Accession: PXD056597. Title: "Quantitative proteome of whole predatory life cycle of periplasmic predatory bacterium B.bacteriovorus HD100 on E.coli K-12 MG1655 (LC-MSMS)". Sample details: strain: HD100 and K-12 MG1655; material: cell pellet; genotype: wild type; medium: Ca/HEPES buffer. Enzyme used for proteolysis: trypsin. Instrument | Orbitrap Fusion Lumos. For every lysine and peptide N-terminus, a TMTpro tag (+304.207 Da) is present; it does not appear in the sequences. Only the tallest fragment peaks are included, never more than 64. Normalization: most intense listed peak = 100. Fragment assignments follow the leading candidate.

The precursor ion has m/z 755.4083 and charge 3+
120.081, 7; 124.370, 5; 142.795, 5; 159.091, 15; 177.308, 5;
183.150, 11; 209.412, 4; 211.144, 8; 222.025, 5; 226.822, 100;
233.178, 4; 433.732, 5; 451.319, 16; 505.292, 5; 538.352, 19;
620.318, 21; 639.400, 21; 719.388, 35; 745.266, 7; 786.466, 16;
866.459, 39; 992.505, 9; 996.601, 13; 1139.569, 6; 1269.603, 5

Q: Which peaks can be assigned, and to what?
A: 451.319 [y1] | 538.352 [y2] | 639.400 [y3] | 786.466 [y4] | 996.601 [y6] | 505.292 [b2] | 620.318 [b3] | 719.388 [b4] | 866.459 [b5] | 1139.569 [b7] | 183.150 [PL-CO internal] | 211.144 [PL internal] | 120.081 [imm F] | 159.091 [imm W]

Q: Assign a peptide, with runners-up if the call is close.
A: EADVFWSEPLFTSK
Assignment confidence: 99%

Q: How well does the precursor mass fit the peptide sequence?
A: Error +0.4 ppm vs. calculated m/z 755.4080.

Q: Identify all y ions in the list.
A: y1, y2, y3, y4 and y6.

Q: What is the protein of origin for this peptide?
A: Probable amino-acid ABC transporter binding protein (Bd0728, Q6MPW1), residues 99 to 112.